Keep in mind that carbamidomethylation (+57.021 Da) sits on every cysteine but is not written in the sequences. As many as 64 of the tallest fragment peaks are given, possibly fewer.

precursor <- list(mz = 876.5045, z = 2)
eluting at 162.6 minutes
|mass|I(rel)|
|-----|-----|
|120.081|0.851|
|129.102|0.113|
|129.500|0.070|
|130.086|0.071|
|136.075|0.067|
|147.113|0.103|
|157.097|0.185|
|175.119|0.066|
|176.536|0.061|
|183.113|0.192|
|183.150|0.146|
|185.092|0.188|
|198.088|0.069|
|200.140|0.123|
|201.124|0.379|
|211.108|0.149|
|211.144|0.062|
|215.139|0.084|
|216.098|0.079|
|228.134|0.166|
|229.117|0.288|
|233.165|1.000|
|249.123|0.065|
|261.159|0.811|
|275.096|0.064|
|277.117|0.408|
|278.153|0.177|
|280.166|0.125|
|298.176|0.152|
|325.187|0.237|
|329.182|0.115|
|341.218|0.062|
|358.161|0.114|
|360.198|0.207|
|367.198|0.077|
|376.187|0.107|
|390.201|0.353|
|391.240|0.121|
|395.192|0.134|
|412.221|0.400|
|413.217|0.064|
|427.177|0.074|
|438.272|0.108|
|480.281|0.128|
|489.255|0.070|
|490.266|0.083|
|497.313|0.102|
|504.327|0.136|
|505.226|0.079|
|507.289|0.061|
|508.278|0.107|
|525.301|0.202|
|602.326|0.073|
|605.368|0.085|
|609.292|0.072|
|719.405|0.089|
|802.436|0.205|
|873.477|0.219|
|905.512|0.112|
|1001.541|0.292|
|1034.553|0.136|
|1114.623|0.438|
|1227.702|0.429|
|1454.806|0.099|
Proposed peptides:
- SPINIILQASLLEAGGR (99%)
Formula: C77H134N22O24
Calculated mass: 1750.9941 Da
Precursor mass error: +0.2 ppm
Share of listed intensity explained: 34%
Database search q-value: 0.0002
Protein match: Alpha-2-macroglobulin (PMI1851, B4EZT9)
Protein positions: 620-636
Protein's organism: Proteus mirabilis
Assignments:
157.097,a2
175.119,y1
185.092,b2
280.166,b3-H2O
298.176,b3
325.187,int PIN
341.218,int INI
360.198,y4
395.192,b4-NH3
412.221,b4
438.272,int PINI
507.289,b5-H2O
508.278,b5-NH3
525.301,b5
602.326,y6
719.405,y14-NH3 2+
802.436,y8
873.477,y9
1001.541,y10
1114.623,y11
1227.702,y12

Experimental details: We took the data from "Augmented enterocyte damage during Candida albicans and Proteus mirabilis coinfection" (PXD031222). Organisms in this study: Candida albicans and Proteus mirabilis HI4320. Experimental condition: strain: HI4320; medium: KBM cell culture medium; treatment: none (unconditioned medium); time: 5 h. The digesting enzyme was trypsin. Acquisition was done on Q Exactive HF.